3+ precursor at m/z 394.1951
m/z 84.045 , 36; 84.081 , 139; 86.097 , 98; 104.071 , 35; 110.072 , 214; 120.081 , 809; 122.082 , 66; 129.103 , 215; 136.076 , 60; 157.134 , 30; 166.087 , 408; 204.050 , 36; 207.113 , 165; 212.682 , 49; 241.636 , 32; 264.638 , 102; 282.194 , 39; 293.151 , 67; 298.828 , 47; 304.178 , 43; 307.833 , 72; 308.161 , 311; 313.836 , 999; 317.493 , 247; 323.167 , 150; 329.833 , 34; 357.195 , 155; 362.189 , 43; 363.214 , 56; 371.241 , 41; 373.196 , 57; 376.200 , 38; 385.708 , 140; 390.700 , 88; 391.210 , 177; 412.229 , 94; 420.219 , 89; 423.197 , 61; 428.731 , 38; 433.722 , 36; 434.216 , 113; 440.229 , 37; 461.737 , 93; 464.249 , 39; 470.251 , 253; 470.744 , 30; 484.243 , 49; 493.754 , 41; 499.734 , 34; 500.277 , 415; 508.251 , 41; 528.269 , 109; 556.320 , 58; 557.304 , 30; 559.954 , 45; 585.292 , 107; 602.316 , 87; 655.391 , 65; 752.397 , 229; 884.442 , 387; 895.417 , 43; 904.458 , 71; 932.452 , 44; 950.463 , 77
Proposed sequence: RFSHGKGNMF 0.99
Mods: none; Error: +2.3 ppm; Share of listed intensity explained: 43%; Bonds covered: 7 of 9; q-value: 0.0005; Protein match: GPALPP motifs-containing protein 1 (GPALPP1, Q8IXQ4); Protein positions: 330-339; Species: Homo sapiens; Residues whose order the peaks leave open: R1-F2, N8-M9
Matched peaks: immonium K-NH3 (84.08), immonium H (110.07), immonium F (120.08), y1 (166.09), b4^2+ (264.64), b5^2+ (293.15), b2 (304.18), b6^2+ (357.20), a3 (363.21), b3-H2O (373.20), b7^2+ (385.71), b3 (391.21), b8-H2O^2+ (433.72), b8-NH3^2+ (434.22), b9-NH3^2+ (499.73), a4 (500.28), b9^2+ (508.25), b4 (528.27), b5 (585.29), b7-H2O (752.40)

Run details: Material from Homo sapiens was analysed. Sample conditions: extract: MHC class I immunoprecipitated peptides. No digest: the peptides were measured without adding a protease. Tandem mass spectra were obtained on orbitrap.